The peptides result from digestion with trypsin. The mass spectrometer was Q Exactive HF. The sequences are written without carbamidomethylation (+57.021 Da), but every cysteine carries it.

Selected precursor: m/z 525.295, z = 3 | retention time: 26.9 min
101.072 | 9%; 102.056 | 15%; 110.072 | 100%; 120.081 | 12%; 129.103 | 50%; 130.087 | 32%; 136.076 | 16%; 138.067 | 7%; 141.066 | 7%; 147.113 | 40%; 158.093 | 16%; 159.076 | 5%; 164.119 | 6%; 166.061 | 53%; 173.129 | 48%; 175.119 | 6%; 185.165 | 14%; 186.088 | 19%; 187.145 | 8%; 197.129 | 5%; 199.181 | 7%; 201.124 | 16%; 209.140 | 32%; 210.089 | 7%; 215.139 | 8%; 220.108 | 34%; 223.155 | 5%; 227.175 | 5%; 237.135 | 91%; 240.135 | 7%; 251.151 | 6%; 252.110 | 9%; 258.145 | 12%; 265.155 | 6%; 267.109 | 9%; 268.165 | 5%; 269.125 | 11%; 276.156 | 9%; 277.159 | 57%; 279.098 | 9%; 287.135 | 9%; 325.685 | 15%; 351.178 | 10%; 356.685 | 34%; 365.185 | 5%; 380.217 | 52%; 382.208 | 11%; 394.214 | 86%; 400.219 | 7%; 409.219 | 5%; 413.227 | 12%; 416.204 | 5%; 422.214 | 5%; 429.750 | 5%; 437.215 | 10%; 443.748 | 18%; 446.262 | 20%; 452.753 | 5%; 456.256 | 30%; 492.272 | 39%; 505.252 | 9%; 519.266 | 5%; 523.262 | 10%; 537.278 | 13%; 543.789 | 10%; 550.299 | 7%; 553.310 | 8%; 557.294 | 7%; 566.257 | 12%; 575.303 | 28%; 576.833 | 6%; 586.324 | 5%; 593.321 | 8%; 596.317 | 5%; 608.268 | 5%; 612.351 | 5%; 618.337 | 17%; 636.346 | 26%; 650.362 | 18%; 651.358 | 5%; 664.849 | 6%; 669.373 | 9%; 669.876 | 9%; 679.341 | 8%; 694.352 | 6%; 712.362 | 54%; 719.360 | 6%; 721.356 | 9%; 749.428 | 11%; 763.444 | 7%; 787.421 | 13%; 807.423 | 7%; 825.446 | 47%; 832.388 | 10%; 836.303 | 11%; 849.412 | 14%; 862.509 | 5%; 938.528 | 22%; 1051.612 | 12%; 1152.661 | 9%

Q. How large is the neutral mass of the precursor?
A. Mass (neutral) 1572.863 Da, computed as (m/z − 1.00728) × 3.

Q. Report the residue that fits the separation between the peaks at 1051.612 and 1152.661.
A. The gap equals 101.049 and corresponds to threonine (T), which has a residue mass of 101.048.

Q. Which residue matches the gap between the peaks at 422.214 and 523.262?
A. Observed 101.048, residue mass 101.048, matched to threonine (T).

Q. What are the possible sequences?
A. RGNSVPTILLTM(ox)QK (prob. 95%)

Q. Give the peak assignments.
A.
y1	147.11
y3	422.21
y4	523.26
y5	636.35
y6	749.43
y7	862.51
b7	712.36
b7 2+	356.69
b8	825.45
b8 2+	413.23
b9	938.53
b10	1051.61
b11	1152.66
b11 2+	576.83
b12 2+	650.36
y1-NH3	130.09
y2-NH3	258.15
y4-H2O	505.25
y5-H2O	618.34
b6-H2O	593.32
b7-H2O	694.35
b8-H2O	807.42

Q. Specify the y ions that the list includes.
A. y1, y3, y4, y5, y6 and y7.

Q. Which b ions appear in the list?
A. b7, b8, b9, b10, b11 and b12.

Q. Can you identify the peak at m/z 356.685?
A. The peak at m/z 356.685 is b7 2+: the first 7 residues (RGNSVPT), charge 2+.

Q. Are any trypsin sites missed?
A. The sequence shows 1: after R1.